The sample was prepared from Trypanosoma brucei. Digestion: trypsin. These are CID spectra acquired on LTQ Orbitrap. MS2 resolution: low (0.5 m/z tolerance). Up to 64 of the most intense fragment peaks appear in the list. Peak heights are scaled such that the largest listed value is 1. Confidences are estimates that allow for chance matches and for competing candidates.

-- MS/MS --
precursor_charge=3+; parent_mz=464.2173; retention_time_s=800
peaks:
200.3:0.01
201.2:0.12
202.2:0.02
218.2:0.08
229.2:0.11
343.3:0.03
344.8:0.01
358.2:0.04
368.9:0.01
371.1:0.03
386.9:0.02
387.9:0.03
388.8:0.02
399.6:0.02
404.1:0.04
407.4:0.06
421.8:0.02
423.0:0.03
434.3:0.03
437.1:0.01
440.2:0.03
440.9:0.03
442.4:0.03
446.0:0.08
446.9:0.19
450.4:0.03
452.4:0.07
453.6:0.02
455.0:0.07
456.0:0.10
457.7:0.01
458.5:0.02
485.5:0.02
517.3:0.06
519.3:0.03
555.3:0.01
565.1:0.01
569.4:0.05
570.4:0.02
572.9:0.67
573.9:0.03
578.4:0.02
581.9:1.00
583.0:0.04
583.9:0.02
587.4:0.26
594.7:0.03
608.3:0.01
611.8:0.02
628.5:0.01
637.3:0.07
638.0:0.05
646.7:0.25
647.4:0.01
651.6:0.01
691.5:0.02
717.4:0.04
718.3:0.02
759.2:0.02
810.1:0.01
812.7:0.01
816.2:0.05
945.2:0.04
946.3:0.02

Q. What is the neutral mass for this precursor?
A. Subtract 1.00728 from the m/z and multiply the result by 3: 1389.630 Da.

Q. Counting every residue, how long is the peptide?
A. The peptide is 13 residues long.

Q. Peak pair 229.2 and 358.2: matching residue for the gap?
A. Observed difference: 129.0. Matching residue: glutamate (E). Residue mass: 129.0.

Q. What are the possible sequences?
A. VEEVKDGDDADAK
Conf.: 99%

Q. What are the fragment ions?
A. y2 218.2 | y5 519.3 | y10^2+ 517.3 | y11^2+ 581.9 | y12^2+ 646.7 | b2 229.2 | b3 358.2 | b11^2+ 587.4 | y11-18^2+ 572.9 | a2 or y2-17 201.2

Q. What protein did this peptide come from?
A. Heat shock protein 83 (Tb10.26.1080, Q389P1), residues 236 to 248.